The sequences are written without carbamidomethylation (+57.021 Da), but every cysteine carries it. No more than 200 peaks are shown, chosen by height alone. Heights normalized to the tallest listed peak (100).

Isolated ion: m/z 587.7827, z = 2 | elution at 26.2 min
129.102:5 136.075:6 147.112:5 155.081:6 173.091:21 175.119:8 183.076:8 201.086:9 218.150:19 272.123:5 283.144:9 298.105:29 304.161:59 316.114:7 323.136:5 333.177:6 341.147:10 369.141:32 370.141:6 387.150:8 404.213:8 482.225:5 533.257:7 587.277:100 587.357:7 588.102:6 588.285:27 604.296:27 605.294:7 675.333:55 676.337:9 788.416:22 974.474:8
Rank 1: EADALAAEADAK (prob. 99%)
Molecular formula: C48H79N13O21; Mass error: -0.4 ppm; Cleavages seen: 10 of 11; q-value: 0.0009; Observed mass: 1173.551 Da
Labelled peaks: 147.112 = y(1)+ +K, 218.150 = y(2)+ +A, 333.177 = y(3)+ +D, 404.213 = y(4)+ +A, 533.257 = y(5)+ +E, 604.296 = y(6)+ +A, 675.333 = y(7)+ +A, 788.416 = y(8)+ +L, 974.474 = y(10)+ +DA, 201.086 = b(2)+ +EA, 316.114 = b(3)+ +D, 387.150 = b(4)+ +A, 129.102 = y(1)-H2O+, 183.076 = b(2)-H2O+, 298.105 = b(3)-H2O+, 369.141 = b(4)-H2O+, 482.225 = b(5)-H2O+, 173.091 = a(2)+, 272.123 = int(AAE), 370.141 = b(4)-H2O+ isotope, 605.294 = y(6)+ isotope, 676.337 = y(7)+ isotope

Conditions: Recorded for this sample: organism: Medusavirus; material: purified virus particles; extract: whole virion proteins, tryptic digest; genome: AP018495. Digestion: trypsin. Source instrument: Q Exactive Plus.